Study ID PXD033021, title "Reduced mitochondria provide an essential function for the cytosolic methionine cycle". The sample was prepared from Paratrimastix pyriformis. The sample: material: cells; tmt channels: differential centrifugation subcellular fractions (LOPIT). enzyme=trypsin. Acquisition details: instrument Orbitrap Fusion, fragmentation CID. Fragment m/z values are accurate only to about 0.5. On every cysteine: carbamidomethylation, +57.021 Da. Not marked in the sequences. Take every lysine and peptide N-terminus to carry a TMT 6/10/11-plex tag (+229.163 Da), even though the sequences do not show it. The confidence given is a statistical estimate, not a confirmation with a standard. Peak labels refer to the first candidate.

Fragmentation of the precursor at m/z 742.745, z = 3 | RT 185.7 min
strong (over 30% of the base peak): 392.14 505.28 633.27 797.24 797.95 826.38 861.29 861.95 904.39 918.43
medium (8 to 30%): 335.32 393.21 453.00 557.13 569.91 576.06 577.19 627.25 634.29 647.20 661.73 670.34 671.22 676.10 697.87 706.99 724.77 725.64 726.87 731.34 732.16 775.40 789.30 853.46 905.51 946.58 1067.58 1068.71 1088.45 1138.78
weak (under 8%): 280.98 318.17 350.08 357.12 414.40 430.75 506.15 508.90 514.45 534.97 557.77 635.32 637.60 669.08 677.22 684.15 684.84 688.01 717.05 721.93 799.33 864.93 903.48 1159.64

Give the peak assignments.
335.32: y2 +CR; 392.14: y3 +G; 505.28: y4 +I; 576.06: y5 +A; 633.27: y6 +G; 1088.45: y10; 1159.64: y11 +A; 661.73: y12^2 +Y; 670.34: b4; 904.39: b6 +AY; 1067.58: b7 +Y; 1138.78: b8 +A; 569.91: b8^2; 627.25: b9^2 +D; 797.95: b12^2 +NLI; 826.38: b13^2 +G; 861.95: b14^2 +A; 918.43: b15^2 +I; 946.58: b16^2 +G; 318.17: y2-17; 506.15: y4 13C; 634.29: y6 13C; 905.51: b6 13C; 1068.71: b7 13C

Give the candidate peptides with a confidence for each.
LTILAYYADNLIGAIGCR
Match probability: 99%
Also possible: nothing close

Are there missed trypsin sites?
Missed cleavages: none.